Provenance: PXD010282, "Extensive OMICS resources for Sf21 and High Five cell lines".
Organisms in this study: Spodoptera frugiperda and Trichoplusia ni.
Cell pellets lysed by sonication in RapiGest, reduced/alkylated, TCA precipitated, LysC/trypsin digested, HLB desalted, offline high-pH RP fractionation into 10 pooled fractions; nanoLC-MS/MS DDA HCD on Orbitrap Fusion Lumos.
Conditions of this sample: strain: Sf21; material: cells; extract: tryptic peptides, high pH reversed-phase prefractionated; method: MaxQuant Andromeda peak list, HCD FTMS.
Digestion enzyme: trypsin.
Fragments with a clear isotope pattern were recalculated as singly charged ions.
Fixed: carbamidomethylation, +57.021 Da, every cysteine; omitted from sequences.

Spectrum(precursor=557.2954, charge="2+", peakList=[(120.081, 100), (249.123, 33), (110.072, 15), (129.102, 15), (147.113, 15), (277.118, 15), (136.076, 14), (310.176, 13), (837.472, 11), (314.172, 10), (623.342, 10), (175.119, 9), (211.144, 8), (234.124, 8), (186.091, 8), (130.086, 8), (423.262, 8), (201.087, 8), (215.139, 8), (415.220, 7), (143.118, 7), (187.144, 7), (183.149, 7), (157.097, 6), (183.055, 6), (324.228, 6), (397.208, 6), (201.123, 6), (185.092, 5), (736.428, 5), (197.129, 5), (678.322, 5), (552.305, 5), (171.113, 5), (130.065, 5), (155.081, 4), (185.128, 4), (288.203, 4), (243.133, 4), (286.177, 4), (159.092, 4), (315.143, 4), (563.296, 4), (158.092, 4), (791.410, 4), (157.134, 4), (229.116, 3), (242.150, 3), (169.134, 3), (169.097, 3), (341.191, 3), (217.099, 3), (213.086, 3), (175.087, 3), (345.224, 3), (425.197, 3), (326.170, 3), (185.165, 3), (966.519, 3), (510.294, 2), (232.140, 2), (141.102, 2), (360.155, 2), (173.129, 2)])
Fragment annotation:
  147.113 y(1)
  310.176 y(2)
  423.262 y(3)
  552.305 y(4)
  623.342 y(5)
  736.428 y(6)
  837.472 y(7)
  966.519 y(8)
  277.118 b(2)
  129.102 y(1)-18
  130.086 y(1)-17
  360.155 b(3)-18
  249.123 a(2)
  157.134 internal-LA-28
  185.128 internal-LA
  187.144 internal-TL-28
  197.129 internal-TL-18
  201.087 internal-AE
  215.139 internal-TL
  243.133 internal-EL
  286.177 internal-TLA
  314.172 internal-LAE
  415.220 internal-ETLA
  120.081 immonium F
  136.076 immonium Y
Assignment: FETLAELYK (99%)
Modified residues: none; Molecular formula: C53H80N10O16; Calculated monoisotopic mass: 1112.5754 Da; Cleavages seen: 8 of 8; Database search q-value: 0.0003